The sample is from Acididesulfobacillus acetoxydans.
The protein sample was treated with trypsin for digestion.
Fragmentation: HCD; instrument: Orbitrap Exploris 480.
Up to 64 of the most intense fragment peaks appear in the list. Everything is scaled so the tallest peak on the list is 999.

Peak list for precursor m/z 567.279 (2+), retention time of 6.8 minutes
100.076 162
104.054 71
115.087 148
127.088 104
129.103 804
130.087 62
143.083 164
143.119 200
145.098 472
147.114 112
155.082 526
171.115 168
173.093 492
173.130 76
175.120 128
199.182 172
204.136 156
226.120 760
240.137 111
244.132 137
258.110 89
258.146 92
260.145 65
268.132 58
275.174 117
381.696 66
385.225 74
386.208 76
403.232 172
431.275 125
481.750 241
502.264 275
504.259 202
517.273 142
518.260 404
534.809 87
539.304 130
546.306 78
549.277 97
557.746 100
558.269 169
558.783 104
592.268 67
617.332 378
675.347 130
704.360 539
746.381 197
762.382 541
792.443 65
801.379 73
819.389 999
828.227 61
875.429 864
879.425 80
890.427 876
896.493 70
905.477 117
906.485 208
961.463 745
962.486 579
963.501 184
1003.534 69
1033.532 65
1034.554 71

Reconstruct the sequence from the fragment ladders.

The neutral mass calculated from the precursor m/z 567.279 and charge 2+ is 1132.543 Da.

Start at 19.018 (water plus a proton) and follow the y series from the C-terminus:
y1 147.114: +128.096 = K
y2 204.136: +57.022 = G
y3 275.174: +71.038 = A
y4 403.232: +128.058 = Q
y5 518.260: +115.028 = D
y6 617.332: +99.072 = V
y7 704.360: +87.028 = S
y8 819.389: +115.029 = D
y9 890.427: +71.038 = A
y10 961.463: +71.036 = A
MH+ minus the last y ion: 172.09 = perhaps A + T (order unknown)

Take a proton (1.007) as the start and read the b series from the N-terminus:
b2 173.093: +172.086 = perhaps A + T (order unknown)
b3 244.132: +71.039 = A

Combined: {172.086}AADSVDQAGK. These steps give only the mass of each gap.

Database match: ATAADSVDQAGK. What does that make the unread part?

172.086 Da is AT, whose residues add up to 172.085.
Peptide mass: 1132.536 Da (calculated).

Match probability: 0.99
What each peak is:
147.114	y1
204.136	y2
275.174	y3
403.232	y4
518.260	y5
617.332	y6
704.360	y7
819.389	y8
890.427	y9
961.463	y10
173.093	b2
244.132	b3
129.103	y1-H2O
130.087	y1-NH3
258.146	y3-NH3
385.225	y4-H2O
386.208	y4-NH3
801.379	y8-H2O
155.082	b2-H2O
226.120	b3-H2O
145.098	a2
558.269	precursor-H2O^2
115.087	AA-CO internal
143.083	AA internal
258.110	AAD internal